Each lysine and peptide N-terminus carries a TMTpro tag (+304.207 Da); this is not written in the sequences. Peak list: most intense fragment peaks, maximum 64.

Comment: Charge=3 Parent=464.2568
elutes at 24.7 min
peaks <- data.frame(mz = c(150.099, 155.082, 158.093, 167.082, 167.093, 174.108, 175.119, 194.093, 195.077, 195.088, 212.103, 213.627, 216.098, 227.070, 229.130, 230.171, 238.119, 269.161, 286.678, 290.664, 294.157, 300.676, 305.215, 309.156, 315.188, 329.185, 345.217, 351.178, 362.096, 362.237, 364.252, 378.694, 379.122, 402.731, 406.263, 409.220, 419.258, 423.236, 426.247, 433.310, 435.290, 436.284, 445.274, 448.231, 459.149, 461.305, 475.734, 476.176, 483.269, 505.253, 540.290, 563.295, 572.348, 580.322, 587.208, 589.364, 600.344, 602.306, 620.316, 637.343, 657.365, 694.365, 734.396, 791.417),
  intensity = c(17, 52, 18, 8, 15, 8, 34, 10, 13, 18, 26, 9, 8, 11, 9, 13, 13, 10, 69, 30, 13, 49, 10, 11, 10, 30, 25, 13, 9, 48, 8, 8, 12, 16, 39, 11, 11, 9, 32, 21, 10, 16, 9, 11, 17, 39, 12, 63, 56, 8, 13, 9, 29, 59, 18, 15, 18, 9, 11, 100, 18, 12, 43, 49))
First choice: GHSAPPGGPGPR [99%]
Formula: C54[13C]7H96N18[15N]2O17
Calculated mass: 1389.7438 Da
Precursor mass error: +3.4 ppm
Backbone bonds with an ion: 7 of 11
Protein: Family with sequence similarity 241 member B, pseudogene 1 (Fam241b, M0R549)
Order not fixed by the main ion series: H2-A4, P9-P11
Explained peaks: y7+ = 637.343, y5+ = 483.269, b1+ = 362.237, y8+ = 734.396, y1+ = 175.119, y4+ = 426.247, b4++ = 329.185, int(PGG) = 212.103, y1-NH3+ = 158.093, b4+ = 657.365, y6+ = 540.290, y4-NH3+ = 409.220, int(PPGG) = 309.156, y7-NH3+ = 620.316, whole tag = 305.215, y4++ = 213.627

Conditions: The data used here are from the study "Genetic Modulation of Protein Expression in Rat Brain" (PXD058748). The material is from Rattus norvegicus. Sample conditions: material: whole brain. The peptides result from digestion with trypsin. Mass spectrometer: Orbitrap Fusion. Fragmentation method: HCD.